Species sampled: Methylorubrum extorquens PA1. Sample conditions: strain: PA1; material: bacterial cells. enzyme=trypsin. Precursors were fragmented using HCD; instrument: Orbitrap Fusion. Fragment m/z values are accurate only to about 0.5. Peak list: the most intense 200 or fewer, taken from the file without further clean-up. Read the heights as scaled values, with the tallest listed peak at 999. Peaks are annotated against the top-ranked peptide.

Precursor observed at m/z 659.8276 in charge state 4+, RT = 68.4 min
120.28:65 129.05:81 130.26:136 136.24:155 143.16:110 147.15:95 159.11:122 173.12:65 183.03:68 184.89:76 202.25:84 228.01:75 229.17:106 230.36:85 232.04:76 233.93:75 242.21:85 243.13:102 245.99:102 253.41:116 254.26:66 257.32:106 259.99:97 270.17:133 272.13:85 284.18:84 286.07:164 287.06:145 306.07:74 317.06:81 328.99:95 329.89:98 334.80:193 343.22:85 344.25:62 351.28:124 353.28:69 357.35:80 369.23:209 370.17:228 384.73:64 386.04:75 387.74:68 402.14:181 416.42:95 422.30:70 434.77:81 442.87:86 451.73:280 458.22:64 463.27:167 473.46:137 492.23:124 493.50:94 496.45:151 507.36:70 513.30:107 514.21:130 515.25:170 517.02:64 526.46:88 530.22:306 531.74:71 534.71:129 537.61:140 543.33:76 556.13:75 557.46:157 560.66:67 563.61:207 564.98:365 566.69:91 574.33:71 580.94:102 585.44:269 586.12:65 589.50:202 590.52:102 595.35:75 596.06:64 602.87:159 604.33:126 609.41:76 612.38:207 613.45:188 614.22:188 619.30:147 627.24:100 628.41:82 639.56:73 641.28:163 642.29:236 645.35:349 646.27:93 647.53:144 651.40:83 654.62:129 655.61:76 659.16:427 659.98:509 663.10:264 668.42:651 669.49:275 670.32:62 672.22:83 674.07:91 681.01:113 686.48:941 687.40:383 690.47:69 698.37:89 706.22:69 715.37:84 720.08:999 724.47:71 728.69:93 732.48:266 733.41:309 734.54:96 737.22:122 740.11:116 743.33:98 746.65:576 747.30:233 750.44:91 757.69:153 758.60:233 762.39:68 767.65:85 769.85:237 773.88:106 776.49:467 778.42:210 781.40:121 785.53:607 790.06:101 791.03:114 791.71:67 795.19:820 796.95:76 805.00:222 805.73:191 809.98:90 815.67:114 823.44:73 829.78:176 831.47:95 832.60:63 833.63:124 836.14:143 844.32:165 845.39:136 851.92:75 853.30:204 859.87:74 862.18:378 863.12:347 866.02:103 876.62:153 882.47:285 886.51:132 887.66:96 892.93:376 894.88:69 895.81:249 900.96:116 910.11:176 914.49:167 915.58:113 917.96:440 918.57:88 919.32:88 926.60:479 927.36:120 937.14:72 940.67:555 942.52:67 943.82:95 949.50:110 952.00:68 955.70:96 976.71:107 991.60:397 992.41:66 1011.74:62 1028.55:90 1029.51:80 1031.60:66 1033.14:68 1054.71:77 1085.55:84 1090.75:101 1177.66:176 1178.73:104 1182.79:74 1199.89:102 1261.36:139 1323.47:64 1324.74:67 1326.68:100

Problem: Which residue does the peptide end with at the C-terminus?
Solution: Residue: lysine (K).

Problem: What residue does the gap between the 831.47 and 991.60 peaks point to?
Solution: Measured gap 160.13 versus residue mass 160.03: a match to cysteine (C) with carbamidomethylation.

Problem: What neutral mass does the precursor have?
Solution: 2635.281 Da, obtained as 4 × (m/z − 1.00728).

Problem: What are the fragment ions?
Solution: 147.15 y1 +K, 416.42 y3 +LR, 645.35 y5 +DN, 732.48 y6 +S, 831.47 y7 +V, 991.60 y8 +C[+57.0215], 1177.66 y9 +W, 1324.74 y10 +F, 720.08 y11++ +N, 776.49 y12++ +L, 805.00 y13++ +G, 862.18 y14++ +N, 926.60 y15++ +E, 585.44 b5, 686.48 b6 +T, 785.53 b7 +V, 914.49 b8 +E, 1028.55 b9 +N, 1085.55 b10 +G, 543.33 b10++, 823.44 b14++, 668.42 b6-H2O, 120.28 imm. F, 159.11 imm. W, 646.27 y5 iso1, 669.49 b6-H2O iso1, 687.40 b6 iso1, 832.60 y7 iso1, 915.58 b8 iso1, 992.41 y8 iso1, 1178.73 y9 iso1

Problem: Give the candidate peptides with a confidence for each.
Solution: IREDATVENGLNFWC[+57.0215]VSDNLRK
ID confidence: 99%
Close rivals: none

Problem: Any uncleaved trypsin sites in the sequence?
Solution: 2 altogether: after R2 and R21.